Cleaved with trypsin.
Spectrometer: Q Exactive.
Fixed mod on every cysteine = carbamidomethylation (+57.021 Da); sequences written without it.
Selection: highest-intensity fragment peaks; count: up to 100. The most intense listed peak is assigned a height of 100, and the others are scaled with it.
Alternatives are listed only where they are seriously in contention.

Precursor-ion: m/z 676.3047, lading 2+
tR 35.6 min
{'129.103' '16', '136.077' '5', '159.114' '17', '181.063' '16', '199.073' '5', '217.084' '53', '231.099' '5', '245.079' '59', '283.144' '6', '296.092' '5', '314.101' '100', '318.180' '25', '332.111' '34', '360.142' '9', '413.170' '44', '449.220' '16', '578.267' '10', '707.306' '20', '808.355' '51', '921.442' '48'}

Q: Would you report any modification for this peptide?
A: Modifications to report: none.

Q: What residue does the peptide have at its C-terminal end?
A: Lysine (K).

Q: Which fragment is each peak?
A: 318.18 -> y3+ +NGK, 449.22 -> y4+ +M, 578.27 -> y5+ +E, 707.31 -> y6+ +E, 808.36 -> y7+ +T, 921.44 -> y8+ +I, 245.08 -> b2+ +DE, 332.11 -> b3+ +S, 129.10 -> y1-H2O+, 314.10 -> b3-H2O+, 413.17 -> b4-H2O+, 217.08 -> a2+, 231.10 -> internal TE, 360.14 -> internal TEE

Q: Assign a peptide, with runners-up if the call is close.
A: DESVITEEMNGK (very strong)

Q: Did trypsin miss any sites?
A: Zero missed sites.

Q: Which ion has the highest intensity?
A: That peak, m/z 314.101, is b3-H2O+: the first 3 residues (DES), charge 1+ after loss of water.

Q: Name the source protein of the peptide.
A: Band 4.1-like protein 2 (Epb41l2, O70318), residues 684 to 695.